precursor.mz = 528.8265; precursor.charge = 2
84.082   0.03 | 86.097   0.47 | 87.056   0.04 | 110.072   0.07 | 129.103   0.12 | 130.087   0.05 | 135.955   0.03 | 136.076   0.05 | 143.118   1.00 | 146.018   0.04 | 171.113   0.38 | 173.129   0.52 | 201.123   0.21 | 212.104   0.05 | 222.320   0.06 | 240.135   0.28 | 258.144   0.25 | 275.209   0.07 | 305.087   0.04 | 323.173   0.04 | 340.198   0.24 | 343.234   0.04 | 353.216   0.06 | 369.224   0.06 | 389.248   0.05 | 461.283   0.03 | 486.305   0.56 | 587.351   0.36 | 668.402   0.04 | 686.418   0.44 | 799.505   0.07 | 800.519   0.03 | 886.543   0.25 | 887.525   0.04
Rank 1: GISIVTPNKK [0.99]
Elemental formula: C47H85N13O14 | Theoretical neutral mass: 1055.6339 Da | Matched intensity: 91% | Bond coverage: 7 of 9 | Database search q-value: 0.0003 | Source protein: Homoserine dehydrogenase (SMACR_06351, A0A8S8ZYU5) | Organism: Sordaria macrospora | Residues whose order the peaks leave open: G1-I2
Fragment ions:
275.21 → y2
389.25 → y3
486.31 → y4
587.35 → y5
686.42 → y6
799.51 → y7
886.54 → y8
171.11 → b2
258.14 → b3
668.40 → b7
129.10 → y1-H2O
130.09 → y1-NH3
240.14 → b3-H2O
353.22 → b4-H2O
143.12 → a2
173.13 → IS-CO internal
201.12 → IS internal
212.10 → PN internal
340.20 → PNK internal
84.08 → imm K-NH3
86.10 → imm L/I
87.06 → imm N

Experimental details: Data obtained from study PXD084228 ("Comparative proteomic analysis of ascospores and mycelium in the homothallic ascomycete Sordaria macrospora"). The sample originates from Sordaria macrospora. Protease used: trypsin. Mass spectrometer: Q Exactive HF. Fragmentation method: HCD.